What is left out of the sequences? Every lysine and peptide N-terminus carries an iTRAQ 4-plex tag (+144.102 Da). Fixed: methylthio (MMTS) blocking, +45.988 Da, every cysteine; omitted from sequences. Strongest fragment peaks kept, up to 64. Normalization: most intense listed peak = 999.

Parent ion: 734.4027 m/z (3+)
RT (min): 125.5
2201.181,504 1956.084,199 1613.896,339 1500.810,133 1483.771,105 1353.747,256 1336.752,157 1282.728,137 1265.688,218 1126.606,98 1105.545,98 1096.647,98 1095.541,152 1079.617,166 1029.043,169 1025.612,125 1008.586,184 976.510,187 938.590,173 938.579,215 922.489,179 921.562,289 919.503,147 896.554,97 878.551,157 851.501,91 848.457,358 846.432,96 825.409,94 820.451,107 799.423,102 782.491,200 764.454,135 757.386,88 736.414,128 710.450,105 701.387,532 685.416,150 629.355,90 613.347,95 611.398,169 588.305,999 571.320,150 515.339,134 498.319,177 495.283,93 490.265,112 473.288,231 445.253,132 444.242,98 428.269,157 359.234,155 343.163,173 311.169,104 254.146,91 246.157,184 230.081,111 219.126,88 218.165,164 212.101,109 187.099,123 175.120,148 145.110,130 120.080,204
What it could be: {"TLNDLFAGEASPNVIALRR": "99%"}
Mods: only the fixed ones
Molecular formula: C94[13C]3H161N28[15N]O29
Precursor mass error: -10.1 ppm
Explained intensity: 66%
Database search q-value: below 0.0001
Protein: 3,4-dihydroxy-2-butanone 4-phosphate synthase (ribB, A0A2W1KJP2)
Organism: Acidithiobacillus ferrooxidans
Measured neutral mass: 2200.186 Da
Assignments: 120.08 -> imm(F), 145.11 -> cleaved tag, 175.12 -> y1, 212.10 -> int. PN, 218.17 -> a1, 246.16 -> b1, 311.17 -> int. PNV, 359.23 -> b2, 473.29 -> b3, 498.32 -> y4-NH3, 515.34 -> y4, 588.31 -> b4, 611.40 -> y5-NH3, 613.35 -> y11^2+, 701.39 -> b5, 710.45 -> y6-NH3, 848.46 -> b6, 919.50 -> b7, 921.56 -> y8-NH3, 938.59 -> y8, 976.51 -> b8, 1008.59 -> y9-NH3, 1025.61 -> y9, 1079.62 -> y10-NH3, 1096.65 -> y10, 1105.55 -> b9, 1265.69 -> y12-NH3, 1282.73 -> y12, 1353.75 -> y13, 1483.77 -> y14-NH3, 1500.81 -> y14, 1613.90 -> y15, 1956.08 -> y18, 2201.18 -> parent

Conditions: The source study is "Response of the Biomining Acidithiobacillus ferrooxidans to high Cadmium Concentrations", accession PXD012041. Species of origin: Acidithiobacillus ferrooxidans ATCC 53993. The sample: strain: ATCC 53993; material: cells; itraq mix: control (114), adapted to 100 mM CdSO4 (115), 60 min shock in 75 mM CdSO4 (116). Digestion protease: trypsin. Tandem mass spectra were obtained on TripleTOF 5600.